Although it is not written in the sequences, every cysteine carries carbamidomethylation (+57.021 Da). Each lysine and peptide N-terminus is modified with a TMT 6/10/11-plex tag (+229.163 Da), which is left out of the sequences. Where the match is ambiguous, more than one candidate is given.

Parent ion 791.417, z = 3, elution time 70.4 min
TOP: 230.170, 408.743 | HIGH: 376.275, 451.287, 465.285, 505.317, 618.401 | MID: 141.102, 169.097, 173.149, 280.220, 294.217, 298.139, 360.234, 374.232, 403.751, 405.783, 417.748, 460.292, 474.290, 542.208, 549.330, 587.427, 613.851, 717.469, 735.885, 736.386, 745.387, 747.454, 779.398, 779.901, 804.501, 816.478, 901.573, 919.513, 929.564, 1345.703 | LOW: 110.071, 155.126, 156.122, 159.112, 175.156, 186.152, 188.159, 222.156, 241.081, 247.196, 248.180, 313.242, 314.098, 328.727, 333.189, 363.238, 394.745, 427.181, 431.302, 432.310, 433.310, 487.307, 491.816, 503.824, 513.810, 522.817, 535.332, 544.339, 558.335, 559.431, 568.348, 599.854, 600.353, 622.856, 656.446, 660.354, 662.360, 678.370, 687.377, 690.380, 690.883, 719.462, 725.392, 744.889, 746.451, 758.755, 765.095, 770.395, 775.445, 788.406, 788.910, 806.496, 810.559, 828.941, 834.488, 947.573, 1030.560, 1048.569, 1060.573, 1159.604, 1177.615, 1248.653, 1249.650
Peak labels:
y1: 376.275
y2: 505.317
y3: 618.401
y4: 717.469
y5: 804.501
y7: 1048.569
y8: 1177.615
y9: 1248.653
y10: 1345.703
b1: 587.427
b1 2+: 294.217
b2: 747.454
b2 2+: 374.232
y2-H2O: 487.307
y7-H2O: 1030.560
y8-H2O: 1159.604
b3-H3PO4: 816.478
b3-H3PO4 2+: 408.743
b4-H3PO4: 929.564
b4-H3PO4 2+: 465.285
b5-H3PO4 2+: 513.810
b6-H3PO4 2+: 549.330
b7-H3PO4 2+: 613.851
b8-H3PO4 2+: 678.370
b9-H3PO4 2+: 735.885
b10-H3PO4 2+: 779.398
b11-H3PO4 2+: 828.941
a1: 559.431
a2: 719.462
precursor-H3PO4 3+: 758.755
internal PA-CO: 141.102
internal PA: 169.097
internal PAE: 298.139
internal PAEE: 427.181
internal PAEED: 542.208
cleaved tag: 230.170
b9-H3PO4 2+ isotope: 736.386
b10-H3PO4 2+ isotope: 779.901
y9 isotope: 1249.650
Peptide: KCS[+79.9663]LPAEEDSVLEK
Assignment confidence: 99%
Modifications: phosphorylation on S3; Molecular formula: C91[13C]12H174N20[15N]3O35PS; Monoisotopic mass: 2371.2315 Da; Protein: Microtubule-associated protein 4 (MAP4, P27816); Protein positions: 634-647; Protein's organism: Homo sapiens; Neutral mass: 2371.229 Da; Stretches of unproven order: S3-L4, E8-D9

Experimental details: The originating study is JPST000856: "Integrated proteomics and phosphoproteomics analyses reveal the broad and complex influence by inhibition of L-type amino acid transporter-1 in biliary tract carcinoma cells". Source species: Homo sapiens. Sample conditions: strain: HuCCT1; material: biliary tract cancer cells; extract: IMAC phosphopeptide enrichment. Proteolytic enzyme: trypsin. Acquisition instrument: Q Exactive.